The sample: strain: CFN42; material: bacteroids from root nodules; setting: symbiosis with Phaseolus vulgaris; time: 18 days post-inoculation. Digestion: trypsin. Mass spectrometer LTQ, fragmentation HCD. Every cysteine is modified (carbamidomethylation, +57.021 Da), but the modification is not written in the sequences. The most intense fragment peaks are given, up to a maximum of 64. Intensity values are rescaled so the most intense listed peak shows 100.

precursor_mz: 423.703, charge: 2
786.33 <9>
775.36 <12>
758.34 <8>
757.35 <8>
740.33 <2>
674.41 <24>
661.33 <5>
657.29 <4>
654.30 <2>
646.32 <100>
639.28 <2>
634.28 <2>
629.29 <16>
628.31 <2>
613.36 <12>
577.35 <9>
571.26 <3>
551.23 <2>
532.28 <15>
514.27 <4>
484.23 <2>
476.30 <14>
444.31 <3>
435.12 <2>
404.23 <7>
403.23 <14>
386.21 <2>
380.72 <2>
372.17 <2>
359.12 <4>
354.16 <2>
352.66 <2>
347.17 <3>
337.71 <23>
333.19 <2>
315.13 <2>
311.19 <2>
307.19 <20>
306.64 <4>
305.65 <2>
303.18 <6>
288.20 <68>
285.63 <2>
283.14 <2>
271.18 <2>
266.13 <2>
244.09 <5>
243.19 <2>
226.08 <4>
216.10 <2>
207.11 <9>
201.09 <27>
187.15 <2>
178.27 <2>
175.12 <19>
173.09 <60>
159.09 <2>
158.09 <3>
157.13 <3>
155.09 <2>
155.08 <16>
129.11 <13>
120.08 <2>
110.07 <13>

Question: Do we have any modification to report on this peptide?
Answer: The answer is no.

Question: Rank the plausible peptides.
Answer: AENEDLR
P(correct): 99%

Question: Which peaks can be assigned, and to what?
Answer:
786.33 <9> ?
775.36 <12> y_6
758.34 <8> y_6-NH3
757.35 <8> y_6-H2O
740.33 <2> ?
674.41 <24> ?
661.33 <5> ?
657.29 <4> ?
654.30 <2> ?
646.32 <100> y_5
639.28 <2> ?
634.28 <2> ?
629.29 <16> y_5-NH3
628.31 <2> y_5-H2O
613.36 <12> ?
577.35 <9> ?
571.26 <3> ?
551.23 <2> ?
532.28 <15> y_4
514.27 <4> y_4-H2O
484.23 <2> ?
476.30 <14> ?
444.31 <3> ?
435.12 <2> ?
404.23 <7> ?
403.23 <14> y_3
386.21 <2> y_3-NH3
380.72 <2> ?
372.17 <2> ?
359.12 <4> internal-NED
354.16 <2> ?
352.66 <2> ?
347.17 <3> ?
337.71 <23> ?
333.19 <2> ?
315.13 <2> b_3
311.19 <2> ?
307.19 <20> ?
306.64 <4> ?
305.65 <2> ?
303.18 <6> ?
288.20 <68> y_2
285.63 <2> ?
283.14 <2> ?
271.18 <2> y_2-NH3
266.13 <2> ?
244.09 <5> internal-EN
243.19 <2> ?
226.08 <4> internal-EN-H2O
216.10 <2> internal-EN-CO
207.11 <9> ?
201.09 <27> b_2
187.15 <2> ?
178.27 <2> ?
175.12 <19> y_1
173.09 <60> a_2
159.09 <2> ?
158.09 <3> y_1-NH3
157.13 <3> ?
155.09 <2> ?
155.08 <16> ?
129.11 <13> ?
120.08 <2> ?
110.07 <13> ?

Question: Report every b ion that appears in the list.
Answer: b2 and b3.